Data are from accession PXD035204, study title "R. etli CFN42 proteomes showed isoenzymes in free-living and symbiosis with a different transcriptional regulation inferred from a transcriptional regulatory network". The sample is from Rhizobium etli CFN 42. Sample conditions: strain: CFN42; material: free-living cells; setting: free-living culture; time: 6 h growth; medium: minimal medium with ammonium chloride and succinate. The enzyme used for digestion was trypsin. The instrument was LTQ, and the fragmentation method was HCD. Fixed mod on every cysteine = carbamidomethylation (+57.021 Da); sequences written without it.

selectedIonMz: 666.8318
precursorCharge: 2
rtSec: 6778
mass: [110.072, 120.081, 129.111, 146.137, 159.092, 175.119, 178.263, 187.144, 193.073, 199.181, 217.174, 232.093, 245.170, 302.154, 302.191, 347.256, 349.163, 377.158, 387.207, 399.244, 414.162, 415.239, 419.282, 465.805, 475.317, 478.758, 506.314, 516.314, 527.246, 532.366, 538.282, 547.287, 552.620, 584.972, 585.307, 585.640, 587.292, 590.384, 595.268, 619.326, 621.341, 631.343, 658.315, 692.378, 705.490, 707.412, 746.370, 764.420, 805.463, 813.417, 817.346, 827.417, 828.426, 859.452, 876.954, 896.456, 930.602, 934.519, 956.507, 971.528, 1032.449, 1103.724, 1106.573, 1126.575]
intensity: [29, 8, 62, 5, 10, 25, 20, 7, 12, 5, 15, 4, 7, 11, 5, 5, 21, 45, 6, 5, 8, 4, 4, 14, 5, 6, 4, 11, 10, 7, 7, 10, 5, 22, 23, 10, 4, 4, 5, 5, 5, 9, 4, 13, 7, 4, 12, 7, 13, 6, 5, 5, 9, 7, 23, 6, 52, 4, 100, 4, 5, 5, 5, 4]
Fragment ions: H immonium = 110.07, y1 = 175.12, a3 = 349.16, b3 = 377.16, y8(2+) = 478.76, y4 = 516.31, y9-H2O(2+) = 538.28, y9(2+) = 547.29, b5 = 587.29, y5 = 631.34, p-NH3(2+) = 658.32, y6 = 746.37, b7 = 817.35, y7 = 859.45, y8 = 956.51
Shortlist:
- (pyro)-QQHPIDDILDR: confident, 99%
Error: +1.6 ppm
Share of listed intensity explained: 38%
Bonds covered: 7 of 10
Protein match: Glutamate synthase [NADPH] large chain (gltB, Q2K4B4)
Residues: 1269-1279
Taxon: Rhizobium etli
Neutral mass: 1331.649 Da